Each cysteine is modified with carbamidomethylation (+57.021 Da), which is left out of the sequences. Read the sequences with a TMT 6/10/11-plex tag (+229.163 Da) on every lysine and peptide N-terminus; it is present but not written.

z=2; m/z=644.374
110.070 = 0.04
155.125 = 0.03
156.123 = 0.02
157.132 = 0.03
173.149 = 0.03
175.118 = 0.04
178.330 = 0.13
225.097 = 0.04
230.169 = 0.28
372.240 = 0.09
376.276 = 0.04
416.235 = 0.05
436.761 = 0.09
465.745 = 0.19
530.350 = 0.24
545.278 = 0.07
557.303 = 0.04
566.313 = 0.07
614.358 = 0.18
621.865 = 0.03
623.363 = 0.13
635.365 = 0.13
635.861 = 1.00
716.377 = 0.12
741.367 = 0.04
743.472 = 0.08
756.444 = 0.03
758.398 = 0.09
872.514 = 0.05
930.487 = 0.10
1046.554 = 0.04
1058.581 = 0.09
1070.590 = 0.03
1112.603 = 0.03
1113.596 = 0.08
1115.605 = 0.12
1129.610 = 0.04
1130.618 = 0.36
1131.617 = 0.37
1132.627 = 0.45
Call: GEEGRPGK
Confidence in the match: probable, 95%
Modifications: only the fixed ones | Formula: C49[13C]8H96N14[15N]2O17 | Intensity explained: 44% | Bond coverage: 4 of 7 | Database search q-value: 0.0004 | Taxon: Homo sapiens | Precursor neutral mass: 1286.733 Da | Stretches of unproven order: G1-E2, G4-R5, P6-G7
Annotated peaks:
376.276	y1
530.350	y3
743.472	y5
372.240	y5++
872.514	y6
436.761	y6++
416.235	b2
545.278	b3
758.398	b5
741.367	b5-NH3
635.365	prec-H2O++
635.861	prec-NH3++
230.169	cleaved tag

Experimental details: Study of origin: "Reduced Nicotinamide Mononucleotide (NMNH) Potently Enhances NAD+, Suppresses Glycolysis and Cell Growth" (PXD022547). Species of origin: Homo sapiens. Sample details: material: cultured cells. Digestion: trypsin. The instrument in this experiment was Orbitrap Fusion Lumos; ions were fragmented by HCD.